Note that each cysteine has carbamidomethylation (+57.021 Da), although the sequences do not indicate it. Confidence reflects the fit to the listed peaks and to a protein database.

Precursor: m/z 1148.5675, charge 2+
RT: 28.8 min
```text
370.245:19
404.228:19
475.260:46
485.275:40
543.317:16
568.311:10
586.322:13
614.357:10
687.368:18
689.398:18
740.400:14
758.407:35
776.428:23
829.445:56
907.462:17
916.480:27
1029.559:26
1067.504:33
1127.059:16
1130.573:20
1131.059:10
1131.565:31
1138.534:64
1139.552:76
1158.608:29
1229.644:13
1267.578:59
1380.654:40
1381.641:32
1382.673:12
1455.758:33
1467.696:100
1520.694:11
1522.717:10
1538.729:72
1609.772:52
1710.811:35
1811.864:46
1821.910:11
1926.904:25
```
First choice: KIQDTTAASLEACMSTIAGTAR
Estimated confidence: 0.99
Elemental formula: C93H162N28O35S2; Calculated monoisotopic mass: 2295.1199 Da; Precursor mass error: +0.2 ppm; Taxon: Myxococcus xanthus; Measured neutral mass: 2295.120 Da; Residues whose order the peaks leave open: K1-Q3, T16-I17, G19-R22
Explained peaks:
mz,ion
370.245,b3
404.228,y4
475.260,y5
485.275,b4
568.311,b5-H2O
586.322,b5
687.368,b6
689.398,y7
740.400,b7-H2O
758.407,b7
776.428,y8
829.445,b8
907.462,y9
916.480,b9
1029.559,b10
1067.504,y10
1138.534,y11
1139.552,precursor-H2O++
1158.608,b11
1229.644,b12
1267.578,y12
1380.654,y13
1467.696,y14
1520.694,b14
1538.729,y15
1609.772,y16
1710.811,y17
1811.864,y18
1926.904,y19

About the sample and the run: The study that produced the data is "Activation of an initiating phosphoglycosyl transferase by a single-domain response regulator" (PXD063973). The sample was prepared from Myxococcus xanthus DK 1622. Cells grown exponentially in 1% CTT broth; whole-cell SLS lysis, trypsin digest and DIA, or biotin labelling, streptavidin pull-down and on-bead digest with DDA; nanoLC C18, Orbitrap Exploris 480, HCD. The sample: strain: DK1622 background; material: cells. Peptides were generated by digestion with trypsin. Fragmentation by HCD; spectra measured on Orbitrap Exploris 480.